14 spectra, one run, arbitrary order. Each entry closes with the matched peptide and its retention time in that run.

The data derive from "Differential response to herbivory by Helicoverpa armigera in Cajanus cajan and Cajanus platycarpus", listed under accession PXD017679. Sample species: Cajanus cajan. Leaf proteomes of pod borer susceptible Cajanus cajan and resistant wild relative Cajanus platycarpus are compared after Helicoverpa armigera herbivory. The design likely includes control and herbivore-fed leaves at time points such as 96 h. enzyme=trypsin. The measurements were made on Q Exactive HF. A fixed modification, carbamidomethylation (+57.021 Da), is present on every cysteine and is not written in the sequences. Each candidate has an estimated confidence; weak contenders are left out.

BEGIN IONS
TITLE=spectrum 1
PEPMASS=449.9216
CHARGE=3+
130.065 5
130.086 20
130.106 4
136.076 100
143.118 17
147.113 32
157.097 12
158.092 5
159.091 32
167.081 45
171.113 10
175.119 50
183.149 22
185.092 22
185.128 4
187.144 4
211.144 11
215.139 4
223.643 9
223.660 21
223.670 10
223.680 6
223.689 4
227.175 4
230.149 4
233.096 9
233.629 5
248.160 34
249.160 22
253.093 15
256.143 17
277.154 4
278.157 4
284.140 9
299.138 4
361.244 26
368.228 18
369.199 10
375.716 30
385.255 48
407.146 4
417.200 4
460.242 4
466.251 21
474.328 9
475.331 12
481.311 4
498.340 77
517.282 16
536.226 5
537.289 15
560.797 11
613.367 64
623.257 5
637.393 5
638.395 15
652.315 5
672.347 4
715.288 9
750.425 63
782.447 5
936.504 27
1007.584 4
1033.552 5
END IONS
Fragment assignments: 157.10 -> internal-SP-CO, 158.09 -> y(1)-NH3, 159.09 -> imm. W, 167.08 -> internal-SP-H2O, 175.12 -> y(1), 185.09 -> internal-SP, 211.14 -> b(2)-NH3, 253.09 -> internal-HD, 256.14 -> internal-PW-CO, 284.14 -> internal-PW, 368.23 -> y(3)-NH3, 375.72 -> y(6) 2+, 385.26 -> y(3), 417.20 -> b(7)-NH3 2+, 460.24 -> y(7)-NH3 2+, 481.31 -> y(4)-NH3, 498.34 -> y(4), 517.28 -> y(8) 2+, 536.23 -> internal-PWHD, 560.80 -> y(9) 2+, 613.37 -> y(5), 750.43 -> y(6), 936.50 -> y(7), 1033.55 -> y(8)
Top hit: KVSPWHDIPLR (99%)
Eluted at 56.5 min

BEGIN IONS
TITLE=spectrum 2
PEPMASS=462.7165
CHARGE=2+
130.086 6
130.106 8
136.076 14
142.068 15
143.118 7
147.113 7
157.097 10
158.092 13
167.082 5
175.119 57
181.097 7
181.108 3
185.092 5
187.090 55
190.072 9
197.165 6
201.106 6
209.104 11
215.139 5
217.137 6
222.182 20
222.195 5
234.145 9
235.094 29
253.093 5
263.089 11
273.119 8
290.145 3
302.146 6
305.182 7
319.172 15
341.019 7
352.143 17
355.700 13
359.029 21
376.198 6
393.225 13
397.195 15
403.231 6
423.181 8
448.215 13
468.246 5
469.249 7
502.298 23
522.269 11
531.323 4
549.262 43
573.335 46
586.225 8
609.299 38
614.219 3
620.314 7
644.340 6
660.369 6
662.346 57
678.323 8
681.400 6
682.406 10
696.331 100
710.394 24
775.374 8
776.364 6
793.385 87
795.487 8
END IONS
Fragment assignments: 158.09 -> y(1)-NH3, 175.12 -> y(1), 201.11 -> a(2), 376.20 -> y(3)-NH3, 393.23 -> y(3), 397.20 -> y(7) 2+, 522.27 -> y(4), 609.30 -> y(5), 678.32 -> y(6)-H2O, 696.33 -> y(6), 775.37 -> y(7)-H2O, 776.36 -> y(7)-NH3, 793.39 -> y(7)
Top hit: MPSSEFAR (99%)
Eluted at 38.1 min

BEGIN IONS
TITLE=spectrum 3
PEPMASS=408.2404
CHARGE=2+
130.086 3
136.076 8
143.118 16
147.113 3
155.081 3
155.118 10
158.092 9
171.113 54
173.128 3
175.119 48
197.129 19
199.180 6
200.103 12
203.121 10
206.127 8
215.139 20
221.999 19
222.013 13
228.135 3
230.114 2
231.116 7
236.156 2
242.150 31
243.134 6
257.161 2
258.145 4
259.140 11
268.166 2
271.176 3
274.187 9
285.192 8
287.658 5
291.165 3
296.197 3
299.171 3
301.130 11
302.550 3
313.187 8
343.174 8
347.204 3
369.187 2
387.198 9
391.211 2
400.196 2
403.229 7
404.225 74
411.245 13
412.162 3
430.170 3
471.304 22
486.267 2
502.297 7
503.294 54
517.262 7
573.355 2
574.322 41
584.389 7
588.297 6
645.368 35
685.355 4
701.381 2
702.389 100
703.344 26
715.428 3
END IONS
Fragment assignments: 143.12 -> a(2), 158.09 -> y(1)-NH3, 171.11 -> b(2), 175.12 -> y(1), 200.10 -> internal-GAA, 228.14 -> internal-AVG, 230.11 -> internal-GAT, 242.15 -> b(3), 259.14 -> y(2)-NH3, 285.19 -> a(4), 299.17 -> internal-GAAV, 313.19 -> b(4), 347.20 -> y(3), 387.20 -> y(4)-NH3, 404.23 -> y(4), 486.27 -> y(5)-NH3, 503.29 -> y(5), 645.37 -> y(7), 702.39 -> y(8)
Top hit: LGAAVGATR (99%)
Eluted at 28.7 min

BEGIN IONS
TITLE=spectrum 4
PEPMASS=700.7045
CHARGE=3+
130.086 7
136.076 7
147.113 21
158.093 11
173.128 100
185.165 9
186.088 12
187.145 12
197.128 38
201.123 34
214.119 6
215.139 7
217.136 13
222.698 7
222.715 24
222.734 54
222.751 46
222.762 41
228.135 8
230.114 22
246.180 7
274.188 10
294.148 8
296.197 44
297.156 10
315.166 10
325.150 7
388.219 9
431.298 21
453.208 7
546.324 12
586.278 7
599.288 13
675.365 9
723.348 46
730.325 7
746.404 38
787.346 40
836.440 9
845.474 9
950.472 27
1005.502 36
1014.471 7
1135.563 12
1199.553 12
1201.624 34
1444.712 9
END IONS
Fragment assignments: 130.09 -> y(1)-NH3, 147.11 -> y(1), 187.15 -> a(2), 197.13 -> b(2)-H2O, 215.14 -> b(2), 246.18 -> y(2), 296.20 -> b(3)-H2O, 431.30 -> y(4), 546.32 -> y(5), 675.37 -> y(6), 746.40 -> y(7), 845.47 -> y(8), 1005.50 -> y(9), 1201.62 -> y(11), 1444.71 -> y(14)
Top hit: ITVITQGADPVCVAEDGKVK (99%)
Eluted at 63.1 min

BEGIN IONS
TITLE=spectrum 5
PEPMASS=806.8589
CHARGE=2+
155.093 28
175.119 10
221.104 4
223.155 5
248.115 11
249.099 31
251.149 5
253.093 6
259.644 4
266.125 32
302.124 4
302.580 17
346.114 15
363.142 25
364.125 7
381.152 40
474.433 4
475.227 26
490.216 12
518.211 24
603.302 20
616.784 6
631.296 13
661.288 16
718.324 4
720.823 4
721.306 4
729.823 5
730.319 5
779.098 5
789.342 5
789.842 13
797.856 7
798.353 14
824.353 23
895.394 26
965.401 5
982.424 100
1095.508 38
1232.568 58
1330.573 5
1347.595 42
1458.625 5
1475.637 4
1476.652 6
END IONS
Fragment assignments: 175.12 -> y(1), 223.16 -> internal-HI-CO, 248.12 -> b(2)-H2O, 249.10 -> b(2)-NH3, 251.15 -> internal-HI, 253.09 -> internal-DH, 266.13 -> b(2), 363.14 -> b(3)-H2O, 364.13 -> b(3)-NH3, 381.15 -> b(3), 475.23 -> y(4), 490.22 -> a(4), 518.21 -> b(4), 603.30 -> a(5), 616.78 -> y(11) 2+, 631.30 -> b(5), 661.29 -> y(6), 718.32 -> b(6), 729.82 -> y(13)-NH3 2+, 730.32 -> y(13)-NH3 2+ iso1, 797.86 -> prec-H2O 2+, 798.35 -> prec-NH3 2+, 824.35 -> y(7), 895.39 -> y(8), 965.40 -> y(9)-NH3, 982.42 -> y(9), 1095.51 -> y(10), 1232.57 -> y(11), 1330.57 -> y(12)-NH3, 1347.60 -> y(12), 1458.63 -> y(13)-NH3
Top hit: HQDHISAYGEGNER (99%)
Eluted at 23.4 min

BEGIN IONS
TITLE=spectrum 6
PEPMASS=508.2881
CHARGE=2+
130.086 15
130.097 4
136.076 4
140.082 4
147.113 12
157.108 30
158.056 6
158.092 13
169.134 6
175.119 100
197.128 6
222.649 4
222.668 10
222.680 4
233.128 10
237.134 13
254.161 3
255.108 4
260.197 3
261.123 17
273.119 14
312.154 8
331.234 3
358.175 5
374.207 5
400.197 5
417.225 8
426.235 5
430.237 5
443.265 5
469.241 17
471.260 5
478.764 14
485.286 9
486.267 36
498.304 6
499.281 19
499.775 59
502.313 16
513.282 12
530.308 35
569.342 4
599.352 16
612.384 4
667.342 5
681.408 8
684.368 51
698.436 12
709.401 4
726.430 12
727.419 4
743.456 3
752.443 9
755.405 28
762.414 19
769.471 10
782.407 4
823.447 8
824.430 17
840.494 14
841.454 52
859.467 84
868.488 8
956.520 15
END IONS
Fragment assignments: 136.08 -> imm. Y, 157.11 -> y(1)-H2O, 158.09 -> y(1)-NH3, 169.13 -> internal-PV-CO, 175.12 -> y(1), 197.13 -> internal-PV, 233.13 -> internal-PY-CO, 237.13 -> b(2)-NH3, 254.16 -> b(2), 261.12 -> internal-PY, 273.12 -> y(2)-NH3, 312.15 -> internal-PVD, 374.21 -> internal-PYI, 400.20 -> b(3)-NH3, 417.23 -> b(3), 430.24 -> y(7) 2+, 469.24 -> y(4)-NH3, 471.26 -> internal-PYIP, 486.27 -> y(4), 499.28 -> prec-H2O 2+, 499.78 -> prec-NH3 2+, 502.31 -> a(4), 513.28 -> b(4)-NH3, 530.31 -> b(4), 599.35 -> y(5), 698.44 -> a(6), 709.40 -> b(6)-NH3, 726.43 -> b(6), 762.41 -> y(6), 823.45 -> b(7)-H2O, 824.43 -> b(7)-NH3, 841.45 -> b(7), 859.47 -> y(7)
Top hit: RPYIPVDR (99%)
Eluted at 38.8 min

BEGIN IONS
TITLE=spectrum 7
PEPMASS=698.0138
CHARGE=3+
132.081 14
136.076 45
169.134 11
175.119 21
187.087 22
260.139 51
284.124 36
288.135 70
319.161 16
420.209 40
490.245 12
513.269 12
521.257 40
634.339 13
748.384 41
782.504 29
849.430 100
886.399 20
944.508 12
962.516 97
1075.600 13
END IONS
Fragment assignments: 260.14 -> a(2), 284.12 -> internal-PGE, 288.14 -> b(2), 319.16 -> y(3), 420.21 -> y(4), 521.26 -> y(5), 634.34 -> y(6), 748.38 -> y(7), 849.43 -> y(8), 886.40 -> b(8), 944.51 -> y(9)-H2O, 962.52 -> y(9), 1075.60 -> y(10)
Top hit: TWIDSPGEMILTNLTTGDK (99%)
Eluted at 109.3 min

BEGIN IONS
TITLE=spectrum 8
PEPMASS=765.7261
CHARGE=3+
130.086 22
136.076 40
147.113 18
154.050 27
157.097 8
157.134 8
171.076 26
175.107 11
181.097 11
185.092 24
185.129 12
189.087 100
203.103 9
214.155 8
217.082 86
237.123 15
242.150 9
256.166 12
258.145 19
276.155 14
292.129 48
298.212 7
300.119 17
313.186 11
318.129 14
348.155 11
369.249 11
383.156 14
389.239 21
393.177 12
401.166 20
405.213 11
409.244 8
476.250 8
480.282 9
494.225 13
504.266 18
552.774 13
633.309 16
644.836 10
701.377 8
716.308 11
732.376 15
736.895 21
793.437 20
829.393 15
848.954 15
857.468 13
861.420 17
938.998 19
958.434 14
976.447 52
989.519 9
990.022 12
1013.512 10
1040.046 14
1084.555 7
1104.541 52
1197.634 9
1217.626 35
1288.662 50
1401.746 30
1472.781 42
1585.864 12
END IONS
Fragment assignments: 130.09 -> y(1)-NH3, 136.08 -> imm. Y, 147.11 -> y(1), 157.13 -> internal-IA-CO, 175.11 -> internal-TT-CO, 185.09 -> internal-TT-H2O, 185.13 -> internal-IA, 189.09 -> a(2), 203.10 -> internal-TT, 214.16 -> internal-QI-CO, 217.08 -> b(2), 242.15 -> internal-QI, 256.17 -> internal-ALA, 258.15 -> y(2)-H2O, 276.16 -> y(2), 292.13 -> internal-YQ, 298.21 -> internal-IAL, 300.12 -> b(3)-H2O, 313.19 -> internal-QIA, 318.13 -> b(3), 369.25 -> internal-IALA, 389.24 -> y(3), 393.18 -> internal-TYQ, 401.17 -> b(4)-H2O, 405.21 -> internal-YQI, 476.25 -> internal-YQIA, 494.23 -> internal-TTYQ, 504.27 -> y(4), 552.77 -> y(9) 2+, 633.31 -> y(5), 644.84 -> y(11) 2+, 701.38 -> y(12) 2+, 732.38 -> y(6), 736.90 -> y(13) 2+, 793.44 -> y(14) 2+, 848.95 -> y(15)-NH3 2+, 857.47 -> y(15) 2+, 861.42 -> y(7), 939.00 -> y(16) 2+, 958.43 -> y(8)-H2O, 976.45 -> y(8), 989.52 -> y(17) 2+, 990.02 -> y(17) 2+ iso1, 1040.05 -> y(18) 2+, 1104.54 -> y(9), 1217.63 -> y(10), 1288.66 -> y(11), 1401.75 -> y(12), 1472.78 -> y(13), 1585.86 -> y(14)
Top hit: SETTYQIALAIKDEVEDLEK (99%)
Eluted at 110.7 min

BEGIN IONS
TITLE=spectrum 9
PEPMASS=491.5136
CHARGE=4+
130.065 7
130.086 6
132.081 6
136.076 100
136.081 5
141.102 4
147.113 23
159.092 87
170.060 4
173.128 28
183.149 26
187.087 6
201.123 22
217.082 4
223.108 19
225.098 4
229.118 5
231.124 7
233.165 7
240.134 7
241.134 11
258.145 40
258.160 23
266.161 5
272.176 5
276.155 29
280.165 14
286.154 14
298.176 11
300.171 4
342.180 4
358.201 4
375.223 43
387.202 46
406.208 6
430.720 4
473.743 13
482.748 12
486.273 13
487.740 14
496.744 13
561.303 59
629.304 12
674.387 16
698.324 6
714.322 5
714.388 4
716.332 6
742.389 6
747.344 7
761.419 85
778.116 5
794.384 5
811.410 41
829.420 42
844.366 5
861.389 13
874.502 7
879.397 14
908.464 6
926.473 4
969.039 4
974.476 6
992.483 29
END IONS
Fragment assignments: 130.09 -> y(1)-NH3, 136.08 -> imm. Y, 147.11 -> y(1), 159.09 -> imm. W, 173.13 -> internal-IS-CO, 201.12 -> internal-IS, 217.08 -> internal-SE, 225.10 -> internal-HS, 229.12 -> internal-VE, 258.15 -> y(2)-H2O, 258.16 -> internal-WV-CO, 266.16 -> b(2), 272.18 -> internal-LW-CO, 276.16 -> y(2), 280.17 -> internal-PIS-H2O, 286.15 -> internal-WV, 298.18 -> internal-PIS, 300.17 -> internal-LW, 358.20 -> y(3)-NH3, 375.22 -> y(3), 387.20 -> internal-SLW, 406.21 -> b(7)-H2O 2+, 486.27 -> internal-SLWV, 487.74 -> b(8)-H2O 2+, 496.74 -> b(8) 2+, 561.30 -> y(4), 629.30 -> b(5), 674.39 -> y(5), 714.39 -> a(6), 742.39 -> b(6), 761.42 -> y(6), 811.41 -> b(7)-H2O, 829.42 -> b(7), 874.50 -> y(7), 974.48 -> b(8)-H2O, 992.48 -> b(8)
Top hit: KHSEFISYPISLWVEK (99%)
Eluted at 89.0 min

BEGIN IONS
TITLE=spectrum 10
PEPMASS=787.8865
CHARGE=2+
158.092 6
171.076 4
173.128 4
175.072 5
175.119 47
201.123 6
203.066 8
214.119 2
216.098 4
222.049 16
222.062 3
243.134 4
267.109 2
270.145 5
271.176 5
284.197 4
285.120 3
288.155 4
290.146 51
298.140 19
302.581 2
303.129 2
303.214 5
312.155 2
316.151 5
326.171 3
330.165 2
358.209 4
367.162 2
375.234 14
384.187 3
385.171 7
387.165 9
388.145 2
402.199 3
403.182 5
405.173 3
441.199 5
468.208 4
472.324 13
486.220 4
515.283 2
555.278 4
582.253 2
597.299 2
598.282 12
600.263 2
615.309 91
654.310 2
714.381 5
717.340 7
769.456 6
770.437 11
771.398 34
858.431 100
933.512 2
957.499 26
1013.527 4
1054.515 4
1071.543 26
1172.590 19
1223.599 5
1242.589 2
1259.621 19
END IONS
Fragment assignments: 158.09 -> y(1)-NH3, 173.13 -> internal-SL-CO, 175.07 -> a(2), 175.12 -> y(1), 201.12 -> internal-SL, 203.07 -> b(2), 214.12 -> internal-NV, 216.10 -> internal-TN, 285.12 -> internal-STN-H2O, 288.16 -> a(3), 290.15 -> y(2), 298.14 -> b(3)-H2O, 303.13 -> internal-STN, 316.15 -> b(3), 326.17 -> internal-PLD, 385.17 -> b(4)-H2O, 387.17 -> y(3)-H2O, 388.15 -> y(3)-NH3, 402.20 -> internal-STNV, 403.18 -> b(4), 405.17 -> y(3), 441.20 -> internal-PLDD, 486.22 -> b(5)-H2O, 597.30 -> y(5)-H2O, 598.28 -> y(5)-NH3, 600.26 -> b(6)-H2O, 615.31 -> y(5), 714.38 -> y(6), 717.34 -> b(7), 771.40 -> y(7), 858.43 -> y(8), 957.50 -> y(9), 1054.52 -> y(10)-NH3, 1071.54 -> y(10), 1172.59 -> y(11), 1242.59 -> y(12)-NH3, 1259.62 -> y(12)
Top hit: DSLSTNVSGVPLDDR (99%)
Eluted at 61.4 min

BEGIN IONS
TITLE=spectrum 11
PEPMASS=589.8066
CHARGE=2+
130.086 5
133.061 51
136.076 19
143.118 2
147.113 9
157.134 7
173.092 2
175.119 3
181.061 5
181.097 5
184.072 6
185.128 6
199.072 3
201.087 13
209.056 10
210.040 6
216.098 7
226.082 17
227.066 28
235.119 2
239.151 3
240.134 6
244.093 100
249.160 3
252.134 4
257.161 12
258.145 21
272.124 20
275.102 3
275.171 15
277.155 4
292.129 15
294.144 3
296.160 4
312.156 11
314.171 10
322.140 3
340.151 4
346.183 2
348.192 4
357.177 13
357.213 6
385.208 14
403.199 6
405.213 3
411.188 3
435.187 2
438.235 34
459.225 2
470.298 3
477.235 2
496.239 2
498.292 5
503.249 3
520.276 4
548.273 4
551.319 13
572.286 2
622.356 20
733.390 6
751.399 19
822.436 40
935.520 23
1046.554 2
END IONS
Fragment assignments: 130.09 -> y(1)-NH3, 136.08 -> imm. Y, 147.11 -> y(1), 157.13 -> internal-LA-CO, 173.09 -> internal-AE-CO, 185.13 -> internal-LA, 201.09 -> internal-AE, 216.10 -> a(2), 226.08 -> b(2)-H2O, 227.07 -> b(2)-NH3, 244.09 -> b(2), 249.16 -> internal-LY-CO, 257.16 -> y(2)-H2O, 258.15 -> y(2)-NH3, 272.12 -> internal-AEA, 275.17 -> y(2), 277.16 -> internal-LY, 292.13 -> internal-YQ, 296.16 -> internal-LAE-H2O, 314.17 -> internal-LAE, 340.15 -> b(3)-NH3, 348.19 -> internal-ALY, 357.18 -> b(3), 385.21 -> internal-LAEA, 405.21 -> internal-LYQ, 411.19 -> b(4)-NH3, 438.24 -> y(3), 477.24 -> internal-EALY, 551.32 -> y(4), 622.36 -> y(5), 733.39 -> y(6)-H2O, 751.40 -> y(6), 822.44 -> y(7), 935.52 -> y(8), 1046.55 -> y(9)-NH3
Top hit: DQLAEALYQK (99%)
Eluted at 57.7 min

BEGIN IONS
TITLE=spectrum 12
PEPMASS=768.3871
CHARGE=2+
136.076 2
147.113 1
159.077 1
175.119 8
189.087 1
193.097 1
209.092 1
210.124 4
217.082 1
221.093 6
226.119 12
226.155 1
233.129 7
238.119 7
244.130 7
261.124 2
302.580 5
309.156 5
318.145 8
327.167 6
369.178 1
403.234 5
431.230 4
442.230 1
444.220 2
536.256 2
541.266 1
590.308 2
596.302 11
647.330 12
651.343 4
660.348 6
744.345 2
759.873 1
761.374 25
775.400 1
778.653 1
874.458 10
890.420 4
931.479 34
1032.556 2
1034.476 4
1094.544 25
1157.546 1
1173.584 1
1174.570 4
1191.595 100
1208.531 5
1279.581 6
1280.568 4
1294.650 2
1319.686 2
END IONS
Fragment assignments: 136.08 -> imm. Y, 175.12 -> y(1), 189.09 -> a(2), 193.10 -> internal-YG-CO, 217.08 -> b(2), 221.09 -> internal-YG, 226.16 -> internal-KP, 233.13 -> internal-PY-CO, 244.13 -> internal-DK, 261.12 -> internal-PY, 318.15 -> internal-PYG, 327.17 -> b(3)-H2O, 431.23 -> internal-PYGI, 442.23 -> b(4), 590.31 -> y(5), 596.30 -> y(11) 2+, 647.33 -> y(6), 660.35 -> y(12) 2+, 744.35 -> y(7)-NH3, 759.87 -> prec-NH3 2+, 761.37 -> y(7), 775.40 -> b(7), 874.46 -> y(8), 931.48 -> y(9), 1094.54 -> y(10), 1174.57 -> y(11)-NH3, 1191.60 -> y(11), 1319.69 -> y(12)
Top hit: TDKPYGINGGMNLR (99%)
Eluted at 51.0 min

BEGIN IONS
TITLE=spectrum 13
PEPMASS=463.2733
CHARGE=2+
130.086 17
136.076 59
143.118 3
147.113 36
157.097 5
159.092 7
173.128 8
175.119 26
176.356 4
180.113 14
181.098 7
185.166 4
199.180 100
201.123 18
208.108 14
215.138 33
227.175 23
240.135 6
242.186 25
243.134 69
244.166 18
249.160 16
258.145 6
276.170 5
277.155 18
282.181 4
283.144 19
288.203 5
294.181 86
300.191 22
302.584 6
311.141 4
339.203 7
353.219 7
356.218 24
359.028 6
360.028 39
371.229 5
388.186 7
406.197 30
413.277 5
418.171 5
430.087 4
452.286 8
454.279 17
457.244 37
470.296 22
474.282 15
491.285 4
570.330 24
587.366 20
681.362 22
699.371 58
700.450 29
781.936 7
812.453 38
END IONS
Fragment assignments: 130.09 -> y(1)-NH3, 136.08 -> imm. Y, 147.11 -> y(1), 199.18 -> a(2), 215.14 -> internal-LE-CO, 227.18 -> b(2), 243.13 -> internal-LE, 276.17 -> y(2)-H2O, 277.16 -> y(2)-NH3, 283.14 -> internal-YF-CO, 294.18 -> y(2), 311.14 -> internal-YF, 356.22 -> b(3), 388.19 -> internal-ELY-H2O, 406.20 -> internal-ELY, 457.24 -> y(3), 570.33 -> y(4), 681.36 -> y(5)-H2O, 699.37 -> y(5), 812.45 -> y(6)
Top hit: LLELYFK (99%)
Eluted at 82.7 min

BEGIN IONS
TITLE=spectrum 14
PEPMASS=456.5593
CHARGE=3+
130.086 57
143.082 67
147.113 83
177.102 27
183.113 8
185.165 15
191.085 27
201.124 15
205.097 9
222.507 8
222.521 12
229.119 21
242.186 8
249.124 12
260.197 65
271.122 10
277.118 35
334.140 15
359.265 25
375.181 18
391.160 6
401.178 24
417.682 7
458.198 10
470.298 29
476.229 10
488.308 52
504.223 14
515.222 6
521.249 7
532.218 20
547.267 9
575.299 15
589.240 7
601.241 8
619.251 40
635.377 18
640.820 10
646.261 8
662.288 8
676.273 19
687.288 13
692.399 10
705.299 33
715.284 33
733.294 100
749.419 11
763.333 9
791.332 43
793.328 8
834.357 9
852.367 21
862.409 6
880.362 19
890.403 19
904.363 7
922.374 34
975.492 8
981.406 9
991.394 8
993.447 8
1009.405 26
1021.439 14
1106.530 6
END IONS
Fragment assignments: 130.09 -> y(1)-NH3, 147.11 -> y(1), 177.10 -> internal-GF-CO, 191.09 -> a(2), 201.12 -> internal-EV-CO, 205.10 -> internal-GF, 229.12 -> internal-EV, 242.19 -> y(2)-H2O, 249.12 -> internal-FE-CO, 260.20 -> y(2), 277.12 -> internal-FE, 334.14 -> internal-GFE, 359.27 -> y(3), 375.18 -> b(3), 391.16 -> internal-GGFE, 401.18 -> internal-RED, 458.20 -> internal-REDG, 470.30 -> y(4)-H2O, 476.23 -> a(4), 488.31 -> y(4), 504.22 -> b(4), 532.22 -> internal-MRED, 575.30 -> y(10) 2+, 601.24 -> b(5)-H2O, 619.25 -> b(5), 635.38 -> y(5), 640.82 -> y(11) 2+, 676.27 -> b(6), 692.40 -> y(6), 705.30 -> a(7), 715.28 -> b(7)-H2O, 733.29 -> b(7), 749.42 -> y(7), 852.37 -> a(8), 880.36 -> b(8), 981.41 -> a(9), 991.39 -> b(9)-H2O, 1009.41 -> b(9)
Top hit: SMREDGGFEVIK (99%)
Eluted at 51.8 min